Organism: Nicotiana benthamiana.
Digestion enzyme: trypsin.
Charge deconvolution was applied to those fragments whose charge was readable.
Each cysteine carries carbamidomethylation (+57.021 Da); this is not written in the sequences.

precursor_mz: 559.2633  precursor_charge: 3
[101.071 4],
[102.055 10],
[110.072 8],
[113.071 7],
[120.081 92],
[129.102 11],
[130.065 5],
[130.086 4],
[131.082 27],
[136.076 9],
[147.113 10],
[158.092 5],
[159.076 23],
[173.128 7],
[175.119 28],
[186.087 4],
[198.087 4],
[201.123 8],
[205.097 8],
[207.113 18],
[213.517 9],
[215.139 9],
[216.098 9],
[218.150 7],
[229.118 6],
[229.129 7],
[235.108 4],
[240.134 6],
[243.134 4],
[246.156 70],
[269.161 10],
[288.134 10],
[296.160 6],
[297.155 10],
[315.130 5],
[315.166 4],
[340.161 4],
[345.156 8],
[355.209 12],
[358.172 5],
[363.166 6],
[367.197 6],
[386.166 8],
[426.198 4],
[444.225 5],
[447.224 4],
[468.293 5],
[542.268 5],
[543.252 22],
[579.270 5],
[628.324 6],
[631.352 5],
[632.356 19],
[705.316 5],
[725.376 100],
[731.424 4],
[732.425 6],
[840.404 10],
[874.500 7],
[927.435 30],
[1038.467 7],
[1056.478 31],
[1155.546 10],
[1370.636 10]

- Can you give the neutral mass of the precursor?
  The neutral mass is 1674.768 Da, from (m/z − 1.00728) × 3.

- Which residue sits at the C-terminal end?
  K = lysine.

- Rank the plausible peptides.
  ASFGGTVESDPCLHAK (very high)

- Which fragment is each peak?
  immonium E 102.055
immonium H 110.072
immonium F 120.081
y1-H2O 129.102
y1-NH3 130.086
a2 131.082
y1 147.113
b2 159.076
internal-GGT-H2O 198.087
y2-NH3 201.123
internal-FG 205.097
internal-SF-CO 207.113
internal-GGT 216.098
y2 218.150
internal-VE 229.118
internal-SF 235.108
b3-H2O 288.134
internal-GGTV 315.166
b4-H2O 345.156
y3 355.209
b4 363.166
y4 468.293
internal-PCLHA 579.270
y5 628.324
y6 725.376
y7 840.404
y8 927.435
y9-H2O 1038.467
y9 1056.478
y10 1155.546
y13 1370.636